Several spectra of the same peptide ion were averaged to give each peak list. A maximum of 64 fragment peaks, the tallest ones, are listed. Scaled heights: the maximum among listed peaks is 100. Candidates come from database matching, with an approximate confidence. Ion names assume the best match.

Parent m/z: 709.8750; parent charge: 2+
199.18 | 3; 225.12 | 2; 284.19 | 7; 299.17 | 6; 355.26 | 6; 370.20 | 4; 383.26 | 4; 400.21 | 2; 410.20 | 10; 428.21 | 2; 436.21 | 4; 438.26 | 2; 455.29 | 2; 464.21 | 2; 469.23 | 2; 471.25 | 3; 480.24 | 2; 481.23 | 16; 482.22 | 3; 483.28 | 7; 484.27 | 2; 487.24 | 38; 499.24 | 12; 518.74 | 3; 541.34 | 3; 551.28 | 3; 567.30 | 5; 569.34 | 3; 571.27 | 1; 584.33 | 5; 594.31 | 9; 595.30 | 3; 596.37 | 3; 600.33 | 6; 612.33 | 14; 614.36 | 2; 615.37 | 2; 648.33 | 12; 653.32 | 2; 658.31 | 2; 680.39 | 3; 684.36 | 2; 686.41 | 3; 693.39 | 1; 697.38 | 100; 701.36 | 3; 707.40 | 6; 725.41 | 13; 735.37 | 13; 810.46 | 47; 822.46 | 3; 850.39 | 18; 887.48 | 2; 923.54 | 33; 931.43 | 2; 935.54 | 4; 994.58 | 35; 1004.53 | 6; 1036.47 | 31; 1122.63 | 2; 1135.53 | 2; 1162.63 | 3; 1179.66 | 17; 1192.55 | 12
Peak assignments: 199.18 [a2]; 284.19 [b3]; 355.26 [a4]; 383.26 [b4]; 518.74 [y8^2]; 541.34 [a5]; 551.28 [y4]; 569.34 [b5]; 648.33 [y5]; 653.32 [y11^2]; 684.36 [b6]; 701.36 [prec-NH3^2]; 735.37 [y6]; 850.39 [y7]; 1036.47 [y8]; 1135.53 [y9]; 1192.55 [y10]
Candidates, best first:
1. LLGVWDSPYVNR	near certain, 99%
Mods: none; Formula: C66H99N17O18; Explained intensity: 22%; Bond coverage: 8 of 11

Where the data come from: Organism of origin: Zea mays. The technique used to fragment the peptides was CID.